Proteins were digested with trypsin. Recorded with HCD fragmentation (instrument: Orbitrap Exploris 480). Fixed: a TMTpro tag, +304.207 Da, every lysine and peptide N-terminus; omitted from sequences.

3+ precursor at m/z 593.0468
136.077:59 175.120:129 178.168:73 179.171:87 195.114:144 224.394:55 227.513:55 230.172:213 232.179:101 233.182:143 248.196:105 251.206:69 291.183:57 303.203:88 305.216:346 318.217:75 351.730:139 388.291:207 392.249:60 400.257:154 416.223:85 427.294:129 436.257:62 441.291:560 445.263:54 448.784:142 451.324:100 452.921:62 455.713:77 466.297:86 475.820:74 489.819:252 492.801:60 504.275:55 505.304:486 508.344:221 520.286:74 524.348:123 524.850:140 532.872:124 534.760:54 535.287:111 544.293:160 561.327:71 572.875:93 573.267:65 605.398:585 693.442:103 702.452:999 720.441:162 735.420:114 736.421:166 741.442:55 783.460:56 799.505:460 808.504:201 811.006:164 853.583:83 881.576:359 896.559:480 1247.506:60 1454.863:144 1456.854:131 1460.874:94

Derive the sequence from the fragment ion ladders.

Precursor record: m/z 593.0468 | charge 3+ | neutral mass 1776.119 Da.

In the y series, reading runs from the C-terminus and begins at water plus a proton (19.018):
y1 451.324: +432.306 = K(+304.21)
y2 508.344: +57.020 = G
y3 605.398: +97.054 = P
y4 702.452: +97.054 = P
y5 799.505: +97.053 = P
y6 896.559: +97.054 = P
Delta (MH+ - last y): 880.57 = an unresolved gap

b series, read from the N-terminus, beginning at a proton (1.007):
b1 392.249: +391.242 = S with the terminal +304.21
b3 881.576: +489.327 = a gap that could be G + K(+304.21)

From these steps alone: S<gap 489.327>PPPPGK.

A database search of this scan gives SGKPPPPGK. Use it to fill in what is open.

Gap 489.327 -> GK(tmtpro) (489.324)
The peptide's calculated mass is 1776.108 Da.

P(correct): 99%
Matched peaks: PP internal (195.114), y3²⁺ (303.203), cleaved tag (305.216), y4²⁺ (351.730), b1 (392.249), y5²⁺ (400.257), b3²⁺ (441.291), y6²⁺ (448.784), y1 (451.324), b4²⁺ (489.819), y2 (508.344), y3 (605.398), y8²⁺ (693.442), y4 (702.452), y5 (799.505), a3 (853.583), b3 (881.576), y6 (896.559)